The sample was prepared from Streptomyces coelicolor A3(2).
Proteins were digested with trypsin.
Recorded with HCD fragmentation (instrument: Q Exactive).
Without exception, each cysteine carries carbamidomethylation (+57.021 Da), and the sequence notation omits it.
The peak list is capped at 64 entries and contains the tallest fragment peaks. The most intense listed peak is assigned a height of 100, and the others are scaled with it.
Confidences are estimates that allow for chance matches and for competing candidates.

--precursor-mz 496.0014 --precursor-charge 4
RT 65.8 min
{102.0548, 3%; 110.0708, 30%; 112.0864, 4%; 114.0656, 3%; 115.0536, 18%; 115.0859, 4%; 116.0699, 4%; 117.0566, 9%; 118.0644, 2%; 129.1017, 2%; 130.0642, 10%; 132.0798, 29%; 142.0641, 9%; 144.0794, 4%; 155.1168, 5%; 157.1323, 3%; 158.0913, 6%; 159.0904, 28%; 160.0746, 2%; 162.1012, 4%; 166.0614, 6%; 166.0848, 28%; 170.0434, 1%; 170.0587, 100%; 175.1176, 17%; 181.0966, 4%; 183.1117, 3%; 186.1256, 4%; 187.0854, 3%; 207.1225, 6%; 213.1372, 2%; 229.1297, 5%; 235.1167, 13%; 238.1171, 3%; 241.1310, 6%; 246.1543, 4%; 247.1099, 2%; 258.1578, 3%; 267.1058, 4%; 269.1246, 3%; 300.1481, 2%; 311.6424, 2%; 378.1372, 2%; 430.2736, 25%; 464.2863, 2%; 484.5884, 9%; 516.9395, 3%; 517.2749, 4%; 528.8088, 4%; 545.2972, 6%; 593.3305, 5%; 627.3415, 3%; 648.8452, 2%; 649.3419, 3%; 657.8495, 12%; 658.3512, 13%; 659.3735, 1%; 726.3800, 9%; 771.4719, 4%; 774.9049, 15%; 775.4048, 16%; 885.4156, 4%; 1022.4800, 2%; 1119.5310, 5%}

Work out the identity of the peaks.
175.1176,y1
246.1543,y2
430.2736,y4
545.2972,y5
771.4719,y7
464.2863,y8^2
528.8088,y9^2
593.3305,y10^2
657.8495,y11^2
726.3800,y12^2
484.5884,y12^3
774.9049,y13^2
516.9395,y13^3
158.0913,y1-NH3
229.1297,y2-NH3
648.8452,y11-H2O^2
649.3419,y11-NH3^2
258.1578,a2
102.0548,Imm-E
110.0708,Imm-H
112.0864,Imm-R-NH3
159.0904,Imm-W
517.2749,y13^3 isotope
658.3512,y11^2 isotope
775.4048,y13^2 isotope

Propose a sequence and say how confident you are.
{"WVM(+15.99)PHEEERLLDALAR": "near certain"}

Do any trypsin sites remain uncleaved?
n = 1; after R9.

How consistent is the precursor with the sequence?
The theoretical m/z is 496.0045, which gives an error of -6.2 ppm.